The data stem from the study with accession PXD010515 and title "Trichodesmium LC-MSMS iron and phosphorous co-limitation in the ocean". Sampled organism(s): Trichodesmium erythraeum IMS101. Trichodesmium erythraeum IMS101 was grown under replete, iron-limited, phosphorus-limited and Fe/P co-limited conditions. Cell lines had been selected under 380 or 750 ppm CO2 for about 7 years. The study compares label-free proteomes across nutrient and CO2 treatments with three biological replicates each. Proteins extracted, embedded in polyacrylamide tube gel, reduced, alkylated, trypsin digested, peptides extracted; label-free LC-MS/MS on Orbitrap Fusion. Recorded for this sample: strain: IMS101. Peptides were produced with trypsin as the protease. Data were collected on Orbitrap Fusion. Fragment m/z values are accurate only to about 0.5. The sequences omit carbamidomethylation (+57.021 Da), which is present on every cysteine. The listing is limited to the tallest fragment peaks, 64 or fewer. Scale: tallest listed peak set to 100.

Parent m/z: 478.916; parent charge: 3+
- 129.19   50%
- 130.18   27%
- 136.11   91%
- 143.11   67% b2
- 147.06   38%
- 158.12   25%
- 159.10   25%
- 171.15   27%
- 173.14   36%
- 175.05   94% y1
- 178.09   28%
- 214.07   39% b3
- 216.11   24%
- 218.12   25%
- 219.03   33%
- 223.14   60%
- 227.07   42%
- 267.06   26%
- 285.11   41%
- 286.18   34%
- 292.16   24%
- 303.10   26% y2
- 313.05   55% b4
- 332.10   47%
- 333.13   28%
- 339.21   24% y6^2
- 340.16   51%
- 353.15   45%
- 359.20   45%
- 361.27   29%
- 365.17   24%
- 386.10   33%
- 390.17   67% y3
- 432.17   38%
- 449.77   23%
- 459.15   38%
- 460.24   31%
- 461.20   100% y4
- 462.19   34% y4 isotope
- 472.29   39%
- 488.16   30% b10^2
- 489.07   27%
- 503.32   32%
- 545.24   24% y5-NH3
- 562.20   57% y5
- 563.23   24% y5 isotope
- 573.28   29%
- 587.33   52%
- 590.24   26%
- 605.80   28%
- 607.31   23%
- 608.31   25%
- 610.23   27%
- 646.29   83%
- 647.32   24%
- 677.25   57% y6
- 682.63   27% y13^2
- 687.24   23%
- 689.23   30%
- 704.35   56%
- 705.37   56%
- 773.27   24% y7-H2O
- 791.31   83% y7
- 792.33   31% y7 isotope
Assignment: AAAVAFINN[+0.9840]TASQR, high
Modified residues: deamidation on N9 | Elemental formula: C61H99N19O21 | Theoretical neutral mass: 1433.7263 Da | Bond coverage: 11 of 13 | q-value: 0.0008